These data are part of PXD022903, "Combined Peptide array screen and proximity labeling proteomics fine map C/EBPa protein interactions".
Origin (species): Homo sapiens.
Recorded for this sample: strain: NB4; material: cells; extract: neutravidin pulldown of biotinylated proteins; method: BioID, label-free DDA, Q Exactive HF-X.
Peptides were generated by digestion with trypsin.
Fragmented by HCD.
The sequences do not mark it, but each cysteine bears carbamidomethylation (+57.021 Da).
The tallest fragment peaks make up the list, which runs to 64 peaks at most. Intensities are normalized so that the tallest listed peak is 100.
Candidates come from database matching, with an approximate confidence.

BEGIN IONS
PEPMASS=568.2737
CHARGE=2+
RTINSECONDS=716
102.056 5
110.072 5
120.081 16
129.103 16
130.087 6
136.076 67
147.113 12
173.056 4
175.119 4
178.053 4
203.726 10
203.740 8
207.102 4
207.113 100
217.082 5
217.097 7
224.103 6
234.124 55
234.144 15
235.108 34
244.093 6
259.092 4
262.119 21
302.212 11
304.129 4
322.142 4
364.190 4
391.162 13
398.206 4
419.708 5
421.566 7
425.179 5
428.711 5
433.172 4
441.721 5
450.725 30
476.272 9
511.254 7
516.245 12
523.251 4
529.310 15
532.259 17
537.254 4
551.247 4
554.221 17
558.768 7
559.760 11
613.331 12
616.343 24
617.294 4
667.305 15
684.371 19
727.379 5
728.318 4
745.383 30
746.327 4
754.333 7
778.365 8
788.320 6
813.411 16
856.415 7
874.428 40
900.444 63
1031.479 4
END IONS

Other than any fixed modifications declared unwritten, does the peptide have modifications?
No, none to report.

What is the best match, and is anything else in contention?
#1 NFEESPERK - 99%

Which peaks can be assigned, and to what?
234.12 a2 | 874.43 y7 | 745.38 y6 | 616.34 y5 | 262.12 b2 | 129.10 y1-H2O | 120.08 immonium F | 529.31 y4 | 391.16 b3 | 147.11 y1 | 559.76 prec-NH3++ | 856.42 y7-H2O | 511.25 y8++ | 130.09 y1-NH3 | 727.38 y6-H2O | 102.06 immonium E | 428.71 y7-H2O++ | 364.19 y6-H2O++

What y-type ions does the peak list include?
y1, y4, y5, y6, y7 and y8.